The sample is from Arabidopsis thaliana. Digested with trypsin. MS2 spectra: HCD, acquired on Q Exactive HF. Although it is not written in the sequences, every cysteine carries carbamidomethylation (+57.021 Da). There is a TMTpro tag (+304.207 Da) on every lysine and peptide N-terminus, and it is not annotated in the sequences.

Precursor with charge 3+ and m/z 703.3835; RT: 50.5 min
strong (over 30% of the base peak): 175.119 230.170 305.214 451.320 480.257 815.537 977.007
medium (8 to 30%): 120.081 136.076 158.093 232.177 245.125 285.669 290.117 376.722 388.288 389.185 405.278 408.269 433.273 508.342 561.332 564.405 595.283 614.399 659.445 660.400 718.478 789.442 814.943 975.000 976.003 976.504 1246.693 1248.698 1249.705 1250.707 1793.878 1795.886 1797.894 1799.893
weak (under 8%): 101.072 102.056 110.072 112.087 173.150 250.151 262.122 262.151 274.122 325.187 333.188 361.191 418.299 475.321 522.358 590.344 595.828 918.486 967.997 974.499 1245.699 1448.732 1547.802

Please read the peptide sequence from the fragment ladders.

The precursor has m/z 703.3835 and charge 3+, which gives a neutral mass of 2107.129 Da.

y series | from C-terminus | start H2O + H+ (19.018):
y1 175.119: +156.101 = R
y2 262.151: +87.032 = S
y3 333.188: +71.037 = A
y4 480.257: +147.069 = F
y5 595.283: +115.026 = D
y(n) 1448.732: +853.449 = an unresolved gap
y(n) 1547.802: +99.070 = V
From the final y ion to the full peptide (MH+): 560.33 = tentatively Q + Q, after taking off the terminal +304.21

b series (read from the N-terminus; start 1.007, a proton):
b1 433.273: +432.266 = Q with the terminal +304.21
b2 561.332: +128.059 = Q
b3 660.400: +99.068 = V
b4 789.442: +129.042 = E
b5 918.486: +129.044 = E

Given the precursor mass, the b ion at 918.486 and the y ion at 595.283 break bonds that are 595.37 apart: perhaps K(+304.21) + Y (order unknown)

Result: QQVEE[gap 595.37]DFASR, incomplete where a mass is shown.

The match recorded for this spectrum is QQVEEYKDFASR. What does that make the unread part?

YK(tmtpro) accounts for the 595.37 gap (calc. 595.365).
Peptide mass: 2107.120 Da (calculated).

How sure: very strong
Peak identities: 175.119 [y1] | 262.151 [y2] | 333.188 [y3] | 480.257 [y4] | 595.283 [y5] | 595.828 [y7++] | 1448.732 [y9] | 1547.802 [y10] | 433.273 [b1] | 561.332 [b2] | 660.400 [b3] | 789.442 [b4] | 918.486 [b5] | 814.943 [b8++] | 158.093 [y1-NH3] | 245.125 [y2-NH3] | 405.278 [a1] | 101.072 [Imm-Q] | 102.056 [Imm-E] | 112.087 [Imm-R-NH3] | 120.081 [Imm-F] | 136.076 [Imm-Y] | 305.214 [intact tag]